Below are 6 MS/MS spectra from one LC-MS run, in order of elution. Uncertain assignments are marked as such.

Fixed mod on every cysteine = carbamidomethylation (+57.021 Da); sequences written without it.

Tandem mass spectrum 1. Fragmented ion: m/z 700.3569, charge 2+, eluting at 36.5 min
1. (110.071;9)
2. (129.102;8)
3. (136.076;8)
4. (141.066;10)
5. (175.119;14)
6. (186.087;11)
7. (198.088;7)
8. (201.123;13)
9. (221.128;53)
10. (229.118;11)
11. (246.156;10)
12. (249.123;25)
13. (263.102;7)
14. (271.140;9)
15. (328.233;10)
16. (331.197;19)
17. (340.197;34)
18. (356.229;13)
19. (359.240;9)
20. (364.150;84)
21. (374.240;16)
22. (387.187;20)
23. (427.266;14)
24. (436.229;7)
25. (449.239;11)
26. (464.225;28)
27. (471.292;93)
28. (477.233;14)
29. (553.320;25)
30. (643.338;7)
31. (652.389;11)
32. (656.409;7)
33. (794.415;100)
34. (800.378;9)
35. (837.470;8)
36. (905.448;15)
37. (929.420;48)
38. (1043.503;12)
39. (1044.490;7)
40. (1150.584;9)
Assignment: TFDLQPAASHPSK via the M+1 peak
Probability: 80%
Alternatives: none in contention
Precursor neutral mass: 1398.699 Da (M+1 peak)
Peak identities:
| m/z | ion |
|---|---|
| 331.197 | y3+ |
| 794.415 | y8+ |
| 1150.584 | y11+ |
| 249.123 | b2+ |
| 364.150 | b3+ |
| 477.233 | b4+ |
| 129.102 | y1-H2O+ |
| 905.448 | y9-NH3+ |
| 221.128 | a2+ |
| 449.239 | a4+ |
| 464.225 | internal-PAASH |
| 110.071 | imm H |

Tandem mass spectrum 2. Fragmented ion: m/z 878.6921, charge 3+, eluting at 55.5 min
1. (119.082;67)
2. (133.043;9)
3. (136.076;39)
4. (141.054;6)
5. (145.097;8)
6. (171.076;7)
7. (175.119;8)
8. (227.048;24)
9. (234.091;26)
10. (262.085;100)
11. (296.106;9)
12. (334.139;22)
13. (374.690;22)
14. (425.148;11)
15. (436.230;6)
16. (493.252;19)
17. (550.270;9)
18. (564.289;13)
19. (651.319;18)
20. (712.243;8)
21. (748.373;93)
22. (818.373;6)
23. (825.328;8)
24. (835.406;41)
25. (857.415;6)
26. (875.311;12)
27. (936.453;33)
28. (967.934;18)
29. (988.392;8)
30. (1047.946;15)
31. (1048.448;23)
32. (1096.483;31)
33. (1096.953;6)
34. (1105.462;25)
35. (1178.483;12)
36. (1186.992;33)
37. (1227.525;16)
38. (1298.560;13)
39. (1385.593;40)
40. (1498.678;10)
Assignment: TCYN[Deamidated]CGGQGHISAMCTSPSAGGGFR
Probability: 98%
Alternatives: none in contention
Modified residues: deamidation on N4; Calculated mass: 2633.0516 Da; Taxon: Phaffia rhodozyma; Precursor neutral mass: 2633.054 Da
Peak identities:
| m/z | ion |
|---|---|
| 175.119 | y1+ |
| 436.230 | y4+ |
| 493.252 | y5+ |
| 564.289 | y6+ |
| 651.319 | y7+ |
| 748.373 | y8+ |
| 374.690 | y8++ |
| 835.406 | y9+ |
| 936.453 | y10+ |
| 1096.483 | y11+ |
| 1227.525 | y12+ |
| 1298.560 | y13+ |
| 1385.593 | y14+ |
| 1498.678 | y15+ |
| 818.373 | y16++ |
| 967.934 | y20++ |
| 1047.946 | y21++ |
| 1105.462 | y22++ |
| 1186.992 | y23++ |
| 262.085 | b2+ |
| 425.148 | b3+ |
| 1096.953 | y22-NH3++ |
| 1178.483 | y23-NH3++ |
| 234.091 | a2+ |
| 133.043 | imm C(cam) |
| 136.076 | imm Y |
| 1048.448 | y21++ isotope |

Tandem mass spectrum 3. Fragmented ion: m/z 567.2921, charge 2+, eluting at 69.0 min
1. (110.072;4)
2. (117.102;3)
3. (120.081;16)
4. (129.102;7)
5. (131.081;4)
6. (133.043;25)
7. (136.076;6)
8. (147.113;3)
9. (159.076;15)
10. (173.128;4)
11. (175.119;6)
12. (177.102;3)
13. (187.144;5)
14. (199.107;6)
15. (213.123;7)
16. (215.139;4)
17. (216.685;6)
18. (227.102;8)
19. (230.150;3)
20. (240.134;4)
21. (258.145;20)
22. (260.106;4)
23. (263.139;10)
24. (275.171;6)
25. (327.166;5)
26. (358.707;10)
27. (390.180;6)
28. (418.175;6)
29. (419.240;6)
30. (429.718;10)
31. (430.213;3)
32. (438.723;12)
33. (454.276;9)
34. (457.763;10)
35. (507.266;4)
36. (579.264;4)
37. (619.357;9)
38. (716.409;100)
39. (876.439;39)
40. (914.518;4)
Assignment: TGVCPSLRPF
Probability: 99%
Alternatives: none in contention
Modified residues: only the fixed ones; Calculated mass: 1132.5699 Da; Taxon: Phaffia rhodozyma; Precursor neutral mass: 1132.570 Da; Specificity: one end was not made by the enzyme
Peak identities:
| m/z | ion |
|---|---|
| 263.139 | y2+ |
| 419.240 | y3+ |
| 619.357 | y5+ |
| 716.409 | y6+ |
| 358.707 | y6++ |
| 876.439 | y7+ |
| 438.723 | y7++ |
| 159.076 | b2+ |
| 258.145 | b3+ |
| 418.175 | b4+ |
| 429.718 | y7-H2O++ |
| 430.213 | y7-NH3++ |
| 240.134 | b3-H2O+ |
| 131.081 | a2+ |
| 230.150 | a3+ |
| 390.180 | a4+ |
| 260.106 | internal-VC |
| 454.276 | internal-PSLR |
| 120.081 | imm F |
| 133.043 | imm C(cam) |

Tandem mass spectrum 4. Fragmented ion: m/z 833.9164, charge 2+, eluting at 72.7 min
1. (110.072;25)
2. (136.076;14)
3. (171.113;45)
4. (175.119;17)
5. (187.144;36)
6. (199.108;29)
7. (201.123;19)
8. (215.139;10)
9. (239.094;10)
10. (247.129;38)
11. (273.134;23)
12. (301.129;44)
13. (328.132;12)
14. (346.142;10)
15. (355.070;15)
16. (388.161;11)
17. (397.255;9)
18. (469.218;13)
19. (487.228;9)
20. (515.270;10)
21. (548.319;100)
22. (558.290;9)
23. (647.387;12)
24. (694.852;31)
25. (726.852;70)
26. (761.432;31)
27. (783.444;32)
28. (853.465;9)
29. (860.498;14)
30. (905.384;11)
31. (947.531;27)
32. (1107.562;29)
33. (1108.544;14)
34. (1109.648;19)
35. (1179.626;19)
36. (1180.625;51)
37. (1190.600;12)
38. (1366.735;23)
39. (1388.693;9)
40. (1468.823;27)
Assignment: HYSVPTQ[Deamidated]PQIPGWR
Probability: 40%
Alternatives: HYSVPTQPQIPGWR via the M+1 peak (prob. 5%)
Precursor neutral mass: 1665.818 Da
Peak identities for the leading candidate:
| m/z | ion |
|---|---|
| 175.119 | y1+ |
| 515.270 | y4+ |
| 853.465 | y7+ |
| 1180.625 | y10+ |
| 1366.735 | y12+ |
| 301.129 | b2+ |
| 388.161 | b3+ |
| 487.228 | b4+ |
| 469.218 | b4-H2O+ |
| 273.134 | a2+ |
| 110.072 | imm H |
| 136.076 | imm Y |

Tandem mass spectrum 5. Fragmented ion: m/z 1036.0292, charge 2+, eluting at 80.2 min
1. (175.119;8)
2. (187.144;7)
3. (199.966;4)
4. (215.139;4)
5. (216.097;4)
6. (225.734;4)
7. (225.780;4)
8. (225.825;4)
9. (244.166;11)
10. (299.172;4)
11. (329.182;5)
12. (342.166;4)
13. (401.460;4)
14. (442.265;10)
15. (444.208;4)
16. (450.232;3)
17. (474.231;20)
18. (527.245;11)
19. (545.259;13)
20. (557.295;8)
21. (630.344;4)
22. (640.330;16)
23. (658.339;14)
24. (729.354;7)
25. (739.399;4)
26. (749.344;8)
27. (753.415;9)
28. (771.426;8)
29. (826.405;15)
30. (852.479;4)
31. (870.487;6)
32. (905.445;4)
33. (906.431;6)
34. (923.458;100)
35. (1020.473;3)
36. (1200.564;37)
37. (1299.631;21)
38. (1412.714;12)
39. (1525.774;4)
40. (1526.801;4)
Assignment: TLDSGALLVYNPPPSAPSDR via the M+1 peak
Probability: 99%
Alternatives: none in contention
Modified residues: none; Calculated mass: 2069.0429 Da; Taxon: Phaffia rhodozyma; Precursor neutral mass: 2070.044 Da (M+1 peak)
Peak identities:
| m/z | ion |
|---|---|
| 175.119 | y1+ |
| 474.231 | y4+ |
| 729.354 | y7+ |
| 826.405 | y8+ |
| 923.458 | y9+ |
| 1200.564 | y11+ |
| 1299.631 | y12+ |
| 1412.714 | y13+ |
| 215.139 | b2+ |
| 545.259 | b6+ |
| 658.339 | b7+ |
| 771.426 | b8+ |
| 870.487 | b9+ |
| 905.445 | y9-H2O+ |
| 906.431 | y9-NH3+ |
| 1020.473 | y10-NH3+ |
| 527.245 | b6-H2O+ |
| 640.330 | b7-H2O+ |
| 753.415 | b8-H2O+ |
| 852.479 | b9-H2O+ |
| 187.144 | a2+ |
| 630.344 | a7+ |
| 216.097 | internal-SGA |
| 329.182 | internal-SGAL |
| 450.232 | internal-PPPSA |

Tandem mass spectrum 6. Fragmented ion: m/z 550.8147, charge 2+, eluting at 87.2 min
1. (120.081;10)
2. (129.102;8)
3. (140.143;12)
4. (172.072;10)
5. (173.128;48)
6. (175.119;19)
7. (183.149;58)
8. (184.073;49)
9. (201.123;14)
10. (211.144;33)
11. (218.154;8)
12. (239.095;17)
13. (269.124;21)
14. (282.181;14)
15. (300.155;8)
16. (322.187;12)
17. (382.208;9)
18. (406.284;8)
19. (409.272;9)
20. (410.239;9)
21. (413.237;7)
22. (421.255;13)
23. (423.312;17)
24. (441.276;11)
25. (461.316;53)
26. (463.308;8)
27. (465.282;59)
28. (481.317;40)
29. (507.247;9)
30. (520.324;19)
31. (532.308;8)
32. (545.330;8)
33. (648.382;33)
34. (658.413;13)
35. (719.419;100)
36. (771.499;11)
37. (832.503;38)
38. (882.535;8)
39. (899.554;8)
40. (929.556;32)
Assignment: [Carbamyl]-GAPLAQVVFR
Probability: 85%
Alternatives: none in contention
Modified residues: carbamylation on the N-terminus; Calculated mass: 1099.6138 Da; Taxon: Phaffia rhodozyma; Precursor neutral mass: 1099.615 Da
Peak identities:
| m/z | ion |
|---|---|
| 175.119 | y1+ |
| 322.187 | y2+ |
| 421.255 | y3+ |
| 520.324 | y4+ |
| 648.382 | y5+ |
| 719.419 | y6+ |
| 832.503 | y7+ |
| 929.556 | y8+ |
| 465.282 | y8++ |
| 172.072 | b2+ |
| 269.124 | b3+ |
| 382.208 | b4+ |
| 183.149 | internal-PL-CO |
| 211.144 | internal-PL |
| 282.181 | internal-APL |
| 410.239 | internal-PLAQ |
| 120.081 | imm F |

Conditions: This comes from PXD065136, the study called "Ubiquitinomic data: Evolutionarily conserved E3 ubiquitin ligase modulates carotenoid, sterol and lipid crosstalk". The sample comes from Phaffia rhodozyma. Recorded for this sample: strain: CBS 6938; material: cells; time: 12 h culture; extract: K-ε-GG ubiquitin remnant peptide enrichment. Enzyme: trypsin. Tandem mass spectra were obtained on Q Exactive HF-X by means of HCD fragmentation.